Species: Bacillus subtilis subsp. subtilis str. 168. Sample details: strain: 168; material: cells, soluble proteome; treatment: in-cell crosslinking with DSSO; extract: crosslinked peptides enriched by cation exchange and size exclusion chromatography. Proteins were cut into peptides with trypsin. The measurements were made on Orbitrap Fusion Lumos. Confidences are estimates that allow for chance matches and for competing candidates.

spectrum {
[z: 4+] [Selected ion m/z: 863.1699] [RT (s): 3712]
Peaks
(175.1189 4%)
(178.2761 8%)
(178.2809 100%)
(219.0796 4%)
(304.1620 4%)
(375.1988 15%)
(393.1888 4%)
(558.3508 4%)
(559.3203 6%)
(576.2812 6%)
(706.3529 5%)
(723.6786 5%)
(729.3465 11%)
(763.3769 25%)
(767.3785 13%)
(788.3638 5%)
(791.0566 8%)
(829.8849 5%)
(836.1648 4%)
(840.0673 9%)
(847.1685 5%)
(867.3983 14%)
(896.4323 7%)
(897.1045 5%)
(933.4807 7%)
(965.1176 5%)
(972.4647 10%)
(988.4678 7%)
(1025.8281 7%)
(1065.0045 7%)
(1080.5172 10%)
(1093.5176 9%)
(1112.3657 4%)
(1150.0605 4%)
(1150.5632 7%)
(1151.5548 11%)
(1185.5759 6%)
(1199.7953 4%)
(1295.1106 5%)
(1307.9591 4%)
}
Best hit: TPGHPEFGHTAGVDATTGPLGQGIAM[+15.9949]AVGM[+15.9949]AIAER, 90%
Mods: oxidation on M26 and oxidation on M30; Mass error: +0.0 ppm; Share of listed intensity explained: 52%; Bond coverage: 15 of 34; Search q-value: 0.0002; Protein match: Transketolase (tkt, P45694); Protein positions: 98-132; Protein's organism: Bacillus subtilis; Observed mass: 3448.650 Da; Residues the ladder does not order: T1-H4, P5-T16, T17-G18, P19-L20, G21-Q22, A27-V28, A31-I32
Marked peaks:
175.1189	y1
219.0796	internal-AM[+15.9949]
304.1620	y2
375.1988	y3
393.1888	b4
559.3203	y5
576.2812	y11^2+
706.3529	y6
729.3465	b23^3+
763.3769	y7
788.3638	b16^2+
829.8849	b17-H2O^2+
847.1685	parent-CH4SO^4+
867.3983	b18^2+
896.4323	b28^3+
933.4807	y9
972.4647	b20^2+
1025.8281	b32^3+
1065.0045	b22^2+
1080.5172	y10
1093.5176	b23^2+
1150.0605	b24^2+
1150.5632	y24-H2O^2+
1151.5548	y11
1185.5759	b25^2+